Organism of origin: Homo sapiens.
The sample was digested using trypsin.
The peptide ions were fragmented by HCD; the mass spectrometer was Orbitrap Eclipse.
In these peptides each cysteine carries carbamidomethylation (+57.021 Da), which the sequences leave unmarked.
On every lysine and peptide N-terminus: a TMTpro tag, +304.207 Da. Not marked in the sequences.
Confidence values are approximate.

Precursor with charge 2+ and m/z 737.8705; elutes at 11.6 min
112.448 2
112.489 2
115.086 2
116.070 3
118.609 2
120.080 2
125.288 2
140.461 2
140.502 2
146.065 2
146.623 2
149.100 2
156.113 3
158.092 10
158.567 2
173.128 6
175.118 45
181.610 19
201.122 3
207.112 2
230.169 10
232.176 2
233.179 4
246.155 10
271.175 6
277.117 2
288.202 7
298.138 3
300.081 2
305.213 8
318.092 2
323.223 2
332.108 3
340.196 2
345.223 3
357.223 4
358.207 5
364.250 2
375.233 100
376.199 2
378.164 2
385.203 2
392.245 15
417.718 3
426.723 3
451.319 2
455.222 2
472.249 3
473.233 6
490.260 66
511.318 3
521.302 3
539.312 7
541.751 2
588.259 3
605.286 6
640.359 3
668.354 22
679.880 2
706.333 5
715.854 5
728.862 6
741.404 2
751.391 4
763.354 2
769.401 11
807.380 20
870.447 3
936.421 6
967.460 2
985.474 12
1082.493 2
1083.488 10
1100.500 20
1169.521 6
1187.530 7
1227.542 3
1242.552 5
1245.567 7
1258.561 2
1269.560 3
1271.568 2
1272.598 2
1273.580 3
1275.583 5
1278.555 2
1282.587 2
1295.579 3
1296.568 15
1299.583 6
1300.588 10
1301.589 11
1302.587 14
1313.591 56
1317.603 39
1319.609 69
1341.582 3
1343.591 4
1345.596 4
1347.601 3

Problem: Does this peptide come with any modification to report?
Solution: The answer is no.

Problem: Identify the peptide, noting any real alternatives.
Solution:
1) SFETTDDSLR (99%)

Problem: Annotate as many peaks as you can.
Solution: 120.080 F immonium | 158.092 y(1)-NH3 | 173.128 int. SL-CO | 175.118 y(1) | 201.122 int. SL | 271.175 y(2)-NH3 | 277.117 int. FE | 288.202 y(2) | 300.081 int. DDS-H2O | 305.213 tag ion | 318.092 int. DDS | 332.108 int. TDD | 357.223 y(3)-H2O | 358.207 y(3)-NH3 | 364.250 a(1) | 375.233 y(3) | 378.164 int. FET | 392.245 b(1) | 472.249 y(4)-H2O | 473.233 y(4)-NH3 | 490.260 y(4) | 511.318 a(2) | 521.302 b(2)-H2O | 539.312 b(2) | 588.259 y(5)-NH3 | 605.286 y(5) | 640.359 a(3) | 668.354 b(3) | 706.333 y(6) | 728.862 p-H2O++ | 741.404 a(4) | 751.391 b(4)-H2O | 769.401 b(4) | 807.380 y(7) | 870.447 b(5) | 936.421 y(8) | 967.460 b(6)-H2O | 985.474 b(6) | 1082.493 b(7)-H2O | 1083.488 y(9) | 1100.500 b(7) | 1169.521 b(8)-H2O | 1187.530 b(8)

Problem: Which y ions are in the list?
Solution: y1, y2, y3, y4, y5, y6, y7, y8 and y9.